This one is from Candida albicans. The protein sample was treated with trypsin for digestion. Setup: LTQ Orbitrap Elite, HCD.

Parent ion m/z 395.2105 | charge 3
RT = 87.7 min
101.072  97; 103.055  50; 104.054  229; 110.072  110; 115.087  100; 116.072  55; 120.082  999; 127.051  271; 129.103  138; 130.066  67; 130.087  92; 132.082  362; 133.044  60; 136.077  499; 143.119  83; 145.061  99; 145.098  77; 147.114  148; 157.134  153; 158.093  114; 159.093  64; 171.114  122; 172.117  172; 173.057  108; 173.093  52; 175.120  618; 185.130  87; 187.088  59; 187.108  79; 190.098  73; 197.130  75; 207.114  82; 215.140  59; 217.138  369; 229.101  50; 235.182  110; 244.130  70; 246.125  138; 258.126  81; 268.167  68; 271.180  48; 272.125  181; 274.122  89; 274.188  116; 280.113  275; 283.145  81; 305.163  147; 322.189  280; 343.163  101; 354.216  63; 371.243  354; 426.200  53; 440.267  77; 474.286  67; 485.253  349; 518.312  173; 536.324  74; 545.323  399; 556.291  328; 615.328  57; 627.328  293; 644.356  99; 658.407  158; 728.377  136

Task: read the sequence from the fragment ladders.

Precursor m/z 395.2105 at 3+ works out to 1182.610 Da neutral mass.

y ladder, starting at 19.018 for water plus a proton, read from the C-terminus:
y1 175.120: +156.102 = R
y2 322.189: +147.069 = F
y3 485.253: +163.064 = Y
y4 556.291: +71.038 = A
y5 627.328: +71.037 = A
y6 728.377: +101.049 = T
Subtracting the last y ion from MH+: 455.24 = a gap (residues unknown)

In the b series, reading runs from the N-terminus and begins at a proton (1.007):
b2 173.057: +172.050 = a gap that may be D + G (this step gives no order)
b3 272.125: +99.068 = V
b4 343.163: +71.038 = A

From b 343.163, y 728.377 and the neutral mass: 113.08 = L/I

From these steps alone: {172.050}VALTAAYFR. Mass does not tell L from I, so L stands for either.

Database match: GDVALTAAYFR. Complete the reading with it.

Gap 172.050 -> GD (172.048)
The whole peptide comes to 1182.603 Da, against 1182.610 measured.

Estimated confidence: confident
Fragment matches: {"120.082": "immonium F", "136.077": "immonium Y", "143.119": "int VA-CO", "145.061": "a2", "145.098": "int TA-CO", "157.134": "int AL-CO", "158.093": "y1-NH3", "171.114": "int VA", "173.057": "b2", "173.093": "int TA", "175.120": "y1", "185.130": "int AL", "197.130": "int LT-H2O", "215.140": "int LT", "244.130": "a3", "272.125": "b3", "305.163": "y2-NH3", "322.189": "y2", "343.163": "b4", "485.253": "y3", "556.291": "y4", "627.328": "y5", "728.377": "y6"}